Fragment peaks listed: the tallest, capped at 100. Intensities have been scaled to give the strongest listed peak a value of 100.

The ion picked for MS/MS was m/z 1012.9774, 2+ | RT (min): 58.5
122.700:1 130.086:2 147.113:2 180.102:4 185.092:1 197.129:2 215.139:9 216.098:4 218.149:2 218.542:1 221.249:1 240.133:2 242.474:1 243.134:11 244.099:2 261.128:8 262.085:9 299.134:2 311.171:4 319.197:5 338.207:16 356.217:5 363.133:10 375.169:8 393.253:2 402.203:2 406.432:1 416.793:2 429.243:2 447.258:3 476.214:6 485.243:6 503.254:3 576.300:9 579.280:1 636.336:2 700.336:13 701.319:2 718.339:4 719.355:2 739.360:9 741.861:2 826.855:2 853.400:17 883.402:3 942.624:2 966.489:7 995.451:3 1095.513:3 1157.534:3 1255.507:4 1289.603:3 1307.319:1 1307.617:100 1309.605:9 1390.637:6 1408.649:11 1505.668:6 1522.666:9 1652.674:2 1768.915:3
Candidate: EILM(ox)NTPDEINYEQTAK
Confidence in the match: 0.99
Modified residues: oxidation on M4; Calculated monoisotopic mass: 2023.9408 Da; Mass error: -0.3 ppm; Intensity explained: 80%; Backbone bonds with an ion: 13 of 16; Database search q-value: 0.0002; Stretches of unproven order: E1-I2, P7-E9
Peak assignments:
m/z 130.086: y1-NH3
m/z 147.113: y1
m/z 215.139: a2
m/z 216.098: NT internal
m/z 218.149: y2
m/z 243.134: b2
m/z 261.128: LM(ox) internal
m/z 262.085: M(ox)N internal
m/z 319.197: y3
m/z 338.207: b3-H2O
m/z 356.217: b3
m/z 363.133: M(ox)NT internal
m/z 375.169: LM(ox)N internal
m/z 429.243: y4-H2O
m/z 447.258: y4
m/z 476.214: LM(ox)NT internal
m/z 485.243: b4-H2O
m/z 503.254: b4
m/z 576.300: y5
m/z 700.336: b6-H2O
m/z 701.319: b6-NH3
m/z 718.339: b6
m/z 739.360: y6
m/z 826.855: y14-NH3²⁺
m/z 853.400: y7
m/z 883.402: y15-NH3²⁺
m/z 966.489: y8
m/z 1289.603: y11-H2O
m/z 1307.617: y11
m/z 1390.637: y12-H2O
m/z 1408.649: y12
m/z 1505.668: y13-NH3

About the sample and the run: Derived from Drosophila melanogaster. Sample details: strain: w1118; material: sperm from seminal vesicles; time: 7 days old; medium: cornmeal medium. Enzyme: trypsin. Spectrometer: Q Exactive.